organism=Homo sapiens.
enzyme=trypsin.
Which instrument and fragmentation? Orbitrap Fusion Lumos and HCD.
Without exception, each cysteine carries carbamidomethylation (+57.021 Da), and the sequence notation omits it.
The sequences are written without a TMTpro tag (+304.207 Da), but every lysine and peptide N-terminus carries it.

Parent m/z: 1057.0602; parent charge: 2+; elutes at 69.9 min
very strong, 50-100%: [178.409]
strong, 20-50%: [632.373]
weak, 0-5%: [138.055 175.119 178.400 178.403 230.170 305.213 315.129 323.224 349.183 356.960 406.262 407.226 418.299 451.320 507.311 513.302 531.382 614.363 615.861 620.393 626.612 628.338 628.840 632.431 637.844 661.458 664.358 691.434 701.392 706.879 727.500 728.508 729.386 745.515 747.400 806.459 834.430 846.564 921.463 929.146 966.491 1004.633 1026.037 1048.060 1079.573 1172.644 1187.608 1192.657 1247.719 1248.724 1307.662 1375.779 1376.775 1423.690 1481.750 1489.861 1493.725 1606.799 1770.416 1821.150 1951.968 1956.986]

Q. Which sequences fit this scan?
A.
* TTLADCLISSN[Deamidated]GIISSR 99%

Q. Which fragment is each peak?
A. 175.12 is y1, 305.21 is intact tag, 349.18 is y3, 406.26 is b1, 507.31 is b2, 614.36 is y6-H2O, 620.39 is b3, 632.37 is y6, 691.43 is b4, 729.39 is y7-H2O, 747.40 is y7, 806.46 is b5, 834.43 is y8, 921.46 is y9, 966.49 is b6, 1048.06 is prec-H2O²⁺, 1079.57 is b7, 1192.66 is b8, 1307.66 is y12, 1481.75 is b11, 1493.73 is y14, 1606.80 is y15

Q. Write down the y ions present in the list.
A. y1, y3, y6, y7, y8, y9, y12, y14 and y15.